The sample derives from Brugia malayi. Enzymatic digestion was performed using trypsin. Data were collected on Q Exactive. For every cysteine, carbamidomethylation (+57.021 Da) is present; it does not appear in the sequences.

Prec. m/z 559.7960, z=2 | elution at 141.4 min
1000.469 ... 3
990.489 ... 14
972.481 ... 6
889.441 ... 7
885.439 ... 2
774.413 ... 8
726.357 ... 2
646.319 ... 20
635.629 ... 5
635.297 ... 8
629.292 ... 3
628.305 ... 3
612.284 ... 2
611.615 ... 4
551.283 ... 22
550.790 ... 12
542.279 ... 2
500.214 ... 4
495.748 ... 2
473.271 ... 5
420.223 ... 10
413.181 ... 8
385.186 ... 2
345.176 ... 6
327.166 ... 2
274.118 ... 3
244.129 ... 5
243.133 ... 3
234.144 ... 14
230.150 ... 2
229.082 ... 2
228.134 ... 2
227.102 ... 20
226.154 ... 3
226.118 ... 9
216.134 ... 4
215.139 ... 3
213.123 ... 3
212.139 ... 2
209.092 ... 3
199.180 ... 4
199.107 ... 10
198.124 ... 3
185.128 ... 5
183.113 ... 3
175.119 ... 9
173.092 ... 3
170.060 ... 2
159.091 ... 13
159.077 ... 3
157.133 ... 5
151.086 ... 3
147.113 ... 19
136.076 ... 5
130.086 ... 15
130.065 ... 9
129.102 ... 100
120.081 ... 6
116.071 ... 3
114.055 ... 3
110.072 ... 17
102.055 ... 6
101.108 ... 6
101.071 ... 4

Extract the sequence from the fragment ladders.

The neutral mass calculated from the precursor m/z 559.7960 and charge 2+ is 1117.577 Da.

In the y series, reading runs from the C-terminus and begins at water plus a proton (19.018):
y1 147.113: +128.095 = K
y2 234.144: +87.031 = S
y3 420.223: +186.079 = W
y5 646.319: +226.096 = a gap consistent with E + P
y6 774.413: +128.094 = K
y7 889.441: +115.028 = D
y8 990.489: +101.048 = T
Intact peptide (MH+) less the final y ion: 128.10 = K

Series: b; read from: N-terminus; start: a proton (1.007):
b2 230.150: +229.143 = a gap consistent with K + T
b3 345.176: +115.026 = D
b4 473.271: +128.095 = K
b? 885.439: +412.168 = a stretch that the mass alone does not identify
b? 972.481: +87.042 = S
Subtracting water and the last b ion from MH+: 128.09 = K

The steps fix KTDK(226.096 Da)WSK, where a mass stands for residues that they leave open.

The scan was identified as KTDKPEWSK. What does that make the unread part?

226.096: PE, 226.095 by calculation
Total: 1117.577 Da calculated, 1117.577 Da from the precursor.

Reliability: 99%
Annotation: 101.11 a1 | 102.06 immonium E | 129.10 y1-H2O | 130.09 y1-NH3 | 147.11 y1 | 159.09 immonium W | 199.11 internal PE-CO | 209.09 internal PE-H2O | 212.14 b2-H2O | 213.12 b2-NH3 | 216.13 y2-H2O | 226.15 internal KP | 227.10 internal PE | 228.13 b4-H2O^2 | 230.15 b2 | 234.14 y2 | 244.13 internal DK | 274.12 internal WS | 327.17 b3-H2O | 345.18 b3 | 413.18 internal PEW | 420.22 y3 | 473.27 b4 | 495.75 y8^2 | 500.21 internal PEWS | 550.79 parent-H2O^2 | 551.28 parent-NH3^2 | 628.31 y5-H2O | 629.29 y5-NH3 | 646.32 y5 | 774.41 y6 | 885.44 b7 | 889.44 y7 | 972.48 b8 | 990.49 y8